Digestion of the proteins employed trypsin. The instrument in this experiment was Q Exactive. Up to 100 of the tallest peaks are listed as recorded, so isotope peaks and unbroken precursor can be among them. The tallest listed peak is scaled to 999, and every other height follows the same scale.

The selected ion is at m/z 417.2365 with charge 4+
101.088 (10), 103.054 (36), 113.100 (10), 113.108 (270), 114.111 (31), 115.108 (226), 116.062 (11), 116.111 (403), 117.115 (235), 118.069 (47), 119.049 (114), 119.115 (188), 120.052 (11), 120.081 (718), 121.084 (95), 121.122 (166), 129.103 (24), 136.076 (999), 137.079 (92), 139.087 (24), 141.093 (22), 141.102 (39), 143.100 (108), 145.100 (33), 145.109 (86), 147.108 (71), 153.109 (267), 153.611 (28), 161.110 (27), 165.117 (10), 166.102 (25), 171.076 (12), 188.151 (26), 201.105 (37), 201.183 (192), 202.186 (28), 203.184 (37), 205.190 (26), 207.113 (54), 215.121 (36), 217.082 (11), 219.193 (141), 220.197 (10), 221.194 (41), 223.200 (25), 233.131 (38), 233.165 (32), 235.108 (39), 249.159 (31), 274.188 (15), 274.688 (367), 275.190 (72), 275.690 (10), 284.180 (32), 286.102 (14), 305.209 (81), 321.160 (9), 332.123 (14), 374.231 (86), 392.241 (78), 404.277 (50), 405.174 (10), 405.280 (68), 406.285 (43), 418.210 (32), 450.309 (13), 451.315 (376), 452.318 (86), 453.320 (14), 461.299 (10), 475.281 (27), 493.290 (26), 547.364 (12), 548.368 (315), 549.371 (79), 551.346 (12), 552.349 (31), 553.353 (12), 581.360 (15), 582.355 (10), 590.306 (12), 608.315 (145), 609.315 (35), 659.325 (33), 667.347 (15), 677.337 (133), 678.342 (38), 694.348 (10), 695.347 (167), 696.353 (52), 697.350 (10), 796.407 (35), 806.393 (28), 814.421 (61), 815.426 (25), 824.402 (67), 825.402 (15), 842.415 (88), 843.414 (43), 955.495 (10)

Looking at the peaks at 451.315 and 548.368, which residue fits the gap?
A residue mass of 97.053, that of proline (P), matches the observed gap of 97.053.

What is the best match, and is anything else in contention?
[iTRAQ8plex]-STDSFLYPK[iTRAQ8plex]
Assignment confidence: 0.99

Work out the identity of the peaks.
reporter	113.11
reporter	114.11
reporter	115.11
reporter	116.11
reporter	117.12
reporter	119.12
reporter	121.12
imm. Y	136.08
imm. Y+i	137.08
internal SF-28	207.11
internal TD	217.08
internal SF	235.11
y2^2	274.69
y2^2+i	275.19
y2^2+2i	275.69
whole tag	305.21
b1	392.24
y1	451.32
y1+i	452.32
y1+2i	453.32
b2-18	475.28
b2	493.29
y2	548.37
y2+i	549.37
b3-18	590.31
b3	608.32
b3+i	609.32
b4-18	677.34
b4-18+i	678.34
b4	695.35
b4+i	696.35
b4+2i	697.35
a5	814.42
a5+i	815.43
b5-18	824.40
b5-18+i	825.40
b5	842.42
b5+i	843.41
b6	955.50

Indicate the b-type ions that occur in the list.
b1, b2, b3, b4, b5 and b6.

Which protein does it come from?
Serotransferrin (B3VQI2), residues 306 to 314 (not unique: other genes encoding it, 1).

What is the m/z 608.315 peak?
Ion b3 is the peak at m/z 608.315: the first 3 residues (STD), charge 1+.

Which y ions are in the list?
y1 and y2.